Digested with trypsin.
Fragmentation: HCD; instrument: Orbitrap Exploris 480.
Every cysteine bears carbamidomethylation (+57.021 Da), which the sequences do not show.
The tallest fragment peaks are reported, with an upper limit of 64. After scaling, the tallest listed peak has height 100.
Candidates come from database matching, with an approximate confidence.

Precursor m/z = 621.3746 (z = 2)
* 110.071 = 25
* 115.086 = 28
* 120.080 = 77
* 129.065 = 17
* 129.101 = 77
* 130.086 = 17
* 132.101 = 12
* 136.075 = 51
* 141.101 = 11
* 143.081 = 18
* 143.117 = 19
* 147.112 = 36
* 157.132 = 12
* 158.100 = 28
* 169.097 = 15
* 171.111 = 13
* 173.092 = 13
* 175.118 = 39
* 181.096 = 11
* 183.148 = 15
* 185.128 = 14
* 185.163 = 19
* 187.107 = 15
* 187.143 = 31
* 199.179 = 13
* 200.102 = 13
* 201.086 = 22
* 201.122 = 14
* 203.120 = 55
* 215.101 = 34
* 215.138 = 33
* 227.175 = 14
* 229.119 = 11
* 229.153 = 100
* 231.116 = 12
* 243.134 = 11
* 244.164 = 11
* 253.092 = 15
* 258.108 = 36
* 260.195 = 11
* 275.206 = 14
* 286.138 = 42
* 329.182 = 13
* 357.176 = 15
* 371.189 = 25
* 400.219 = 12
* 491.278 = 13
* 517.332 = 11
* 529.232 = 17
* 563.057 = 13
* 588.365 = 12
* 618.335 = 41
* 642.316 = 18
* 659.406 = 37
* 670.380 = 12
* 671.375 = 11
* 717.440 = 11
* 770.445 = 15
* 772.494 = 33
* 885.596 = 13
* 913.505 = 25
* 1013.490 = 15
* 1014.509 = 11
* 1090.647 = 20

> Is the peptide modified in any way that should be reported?
No reportable modification.

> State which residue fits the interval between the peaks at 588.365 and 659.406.
Measured gap 71.041 versus residue mass 71.037: a match to alanine (A).

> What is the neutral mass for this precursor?
Multiplying (m/z − 1.00728) by 2 gives a neutral mass of 1240.735 Da.

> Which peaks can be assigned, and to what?
147.112,y(1) +K
260.195,y(2) +I
517.332,y(5) +SGI
588.365,y(6) +A
659.406,y(7) +A
772.494,y(8) +L
215.101,b(2) +VD
286.138,b(3) +A
357.176,b(4) +A
129.101,y(1)-H2O
130.086,y(1)-NH3
187.107,a(2)
329.182,a(4)

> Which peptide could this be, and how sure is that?
VDAALLAASGIIK (prob. 99%)

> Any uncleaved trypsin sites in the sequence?
The peptide contains none.

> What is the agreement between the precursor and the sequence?
The calculated value is m/z 621.3768, and the resulting error is -3.6 ppm.